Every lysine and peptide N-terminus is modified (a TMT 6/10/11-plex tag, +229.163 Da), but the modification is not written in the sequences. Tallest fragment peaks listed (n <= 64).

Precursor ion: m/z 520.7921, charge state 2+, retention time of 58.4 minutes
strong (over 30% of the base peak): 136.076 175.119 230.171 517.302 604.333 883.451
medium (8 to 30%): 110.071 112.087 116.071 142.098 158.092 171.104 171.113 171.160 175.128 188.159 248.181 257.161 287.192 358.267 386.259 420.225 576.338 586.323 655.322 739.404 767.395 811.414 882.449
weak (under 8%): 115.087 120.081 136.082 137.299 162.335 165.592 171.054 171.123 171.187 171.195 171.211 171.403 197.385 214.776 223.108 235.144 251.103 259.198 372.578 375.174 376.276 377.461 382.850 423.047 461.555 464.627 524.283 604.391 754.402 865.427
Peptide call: GVMSYVR
Estimated probability: 0.99
Also possible: -
Chemical formula: C43[13C]4H78N11[15N]O12S
Share of listed intensity explained: 64%
Backbone bonds with an ion: 6 of 6
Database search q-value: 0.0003
From protein: Interferon regulatory factor 3 (IRF3, Q14653)
Organism: Homo sapiens
Neutral mass: 1039.570 Da
Stretches of unproven order: none
Fragment annotation: 112.087: imm R-NH3, 136.076: imm Y, 158.092: y1-NH3, 175.119: y1, 223.108: internal SY-CO, 230.171: intact tag, 251.103: internal SY, 257.161: y2-NH3, 259.198: a1, 287.192: b1, 358.267: a2, 386.259: b2, 420.225: y3-NH3, 517.302: b3, 524.283: y4, 576.338: a4, 586.323: b4-H2O, 604.333: b4, 655.322: y5, 739.404: a5, 767.395: b5

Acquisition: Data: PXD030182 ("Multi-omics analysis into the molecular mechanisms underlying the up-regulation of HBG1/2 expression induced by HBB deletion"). Sample source (organism): Homo sapiens. Experimental condition: strain: HUDEP2; material: cells; mixed conditions: wild type and HBB knockout. Protease: trypsin. Acquisition: HCD on LTQ Orbitrap.